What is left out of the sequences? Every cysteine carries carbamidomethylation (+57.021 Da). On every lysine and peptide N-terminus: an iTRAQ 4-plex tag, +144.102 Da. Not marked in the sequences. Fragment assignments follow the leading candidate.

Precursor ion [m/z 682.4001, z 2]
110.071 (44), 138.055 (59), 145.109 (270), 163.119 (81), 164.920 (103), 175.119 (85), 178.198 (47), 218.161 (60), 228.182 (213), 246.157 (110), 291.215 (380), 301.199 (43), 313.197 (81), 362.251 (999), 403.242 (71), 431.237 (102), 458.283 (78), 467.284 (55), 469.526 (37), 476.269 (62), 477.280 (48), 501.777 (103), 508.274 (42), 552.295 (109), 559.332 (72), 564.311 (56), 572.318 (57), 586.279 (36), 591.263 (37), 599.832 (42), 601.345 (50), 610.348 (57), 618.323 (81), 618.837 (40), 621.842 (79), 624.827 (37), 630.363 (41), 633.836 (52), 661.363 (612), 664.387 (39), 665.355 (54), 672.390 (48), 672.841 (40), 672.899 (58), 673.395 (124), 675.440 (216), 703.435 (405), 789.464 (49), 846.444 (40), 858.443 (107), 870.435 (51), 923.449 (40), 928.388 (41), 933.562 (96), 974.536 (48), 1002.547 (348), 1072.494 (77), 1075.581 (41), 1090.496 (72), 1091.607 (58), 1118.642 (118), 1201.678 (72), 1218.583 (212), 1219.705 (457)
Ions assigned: y1 +K (291.215) | y2 +A (362.251) | y3 +D (477.280) | y4 +S (564.311) | y5 +P (661.363) | y6 +K (933.562) | y6(2+) (467.284) | y8 +GQ (1118.642) | b1 +T (246.157) | b3 +GQ (431.237) | b4 +K (703.435) | b7 +PSD (1002.547) | b7(2+) (501.777) | y6-H2O(2+) (458.283) | a1 (218.161) | a3 (403.242) | a4 (675.440) | p-H2O(2+) (673.395) | internal KPSD (572.318) | whole tag (145.109)
Peptide: TGQKPSDAK
Certainty: confident
Modified residues: only the fixed ones
Theoretical neutral mass: 1362.7832 Da
Precursor error: +1.8 ppm
Share of listed intensity explained: 57%
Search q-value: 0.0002
Protein: Dynein axonemal light chain 1 (Dnal1, Q05A62)
Species: Mus musculus
Neutral mass: 1362.786 Da
Residues whose order the peaks leave open: G2-Q3

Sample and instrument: In terms of species, the sample is from Mus musculus. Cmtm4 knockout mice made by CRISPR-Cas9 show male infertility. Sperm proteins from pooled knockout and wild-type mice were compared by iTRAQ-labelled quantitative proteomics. Experimental condition: material: sperm; itraq mix: Cmtm4 knockout and wild type. The protease here was trypsin. Instrument | Q Exactive.